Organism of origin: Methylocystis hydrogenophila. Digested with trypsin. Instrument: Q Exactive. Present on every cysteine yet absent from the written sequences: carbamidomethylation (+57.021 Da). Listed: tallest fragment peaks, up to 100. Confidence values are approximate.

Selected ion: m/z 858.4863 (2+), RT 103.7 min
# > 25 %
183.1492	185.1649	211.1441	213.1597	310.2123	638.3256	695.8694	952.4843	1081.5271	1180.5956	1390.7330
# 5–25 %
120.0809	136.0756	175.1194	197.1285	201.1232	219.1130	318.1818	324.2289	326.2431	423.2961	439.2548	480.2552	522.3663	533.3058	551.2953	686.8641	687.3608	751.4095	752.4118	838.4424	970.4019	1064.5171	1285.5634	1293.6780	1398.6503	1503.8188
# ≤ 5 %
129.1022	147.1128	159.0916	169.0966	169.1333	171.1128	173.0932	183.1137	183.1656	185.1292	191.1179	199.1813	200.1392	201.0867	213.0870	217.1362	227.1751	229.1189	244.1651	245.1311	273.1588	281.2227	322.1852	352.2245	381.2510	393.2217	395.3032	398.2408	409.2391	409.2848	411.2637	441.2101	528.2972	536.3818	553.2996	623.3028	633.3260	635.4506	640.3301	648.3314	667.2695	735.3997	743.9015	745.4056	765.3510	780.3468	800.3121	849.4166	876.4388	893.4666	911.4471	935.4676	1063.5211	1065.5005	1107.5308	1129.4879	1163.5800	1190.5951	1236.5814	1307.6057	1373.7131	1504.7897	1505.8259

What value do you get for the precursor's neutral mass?
1714.958 Da = 2 × (m/z − 1.00728).

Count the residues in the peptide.
It contains 16 residues.

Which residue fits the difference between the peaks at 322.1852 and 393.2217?
The observed gap, 71.0365, agrees with the residue mass of alanine (A), 71.0371.

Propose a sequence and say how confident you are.
1. VLLPIVENSISASAFR	very high, 99%

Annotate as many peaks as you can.
y(1) at 175.12; y(2) at 322.19; y(3) at 393.22; y(4) at 480.26; y(5) at 551.30; y(6) at 638.33; y(7) at 751.41; y(8) at 838.44; y(9) at 952.48; y(10) at 1081.53; y(11) at 1180.60; y(12) at 1293.68; y(13) at 1390.73; y(13)++ at 695.87; y(14) at 1503.82; y(14)++ at 752.41; b(2) at 213.16; b(3) at 326.24; b(4) at 423.30; b(5) at 536.38; b(6) at 635.45; y(10)-H2O at 1063.52; y(13)-NH3 at 1373.71; y(13)-H2O++ at 686.86; y(13)-NH3++ at 687.36; y(14)-NH3++ at 743.90; a(2) at 185.16; a(4) at 395.30; internal SI-H2O at 183.11; internal LP-CO at 183.15; internal AF-CO at 191.12; internal LL-CO at 199.18; internal SI at 201.12; internal LP at 211.14; internal AF at 219.11; internal LL at 227.18; internal VE at 229.12; internal PIV at 310.21; internal LLP at 324.23; internal PIVE at 439.25; internal PIVEN at 553.30; internal PIVENS at 640.33; Imm-F at 120.08

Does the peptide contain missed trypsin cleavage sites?
None.

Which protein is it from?
Leucyl aminopeptidase family protein (F7D13_02685, A0ABX6EDU9, Methylocystis rosea), residues 272 to 287; number of other genes with the same peptide: 1.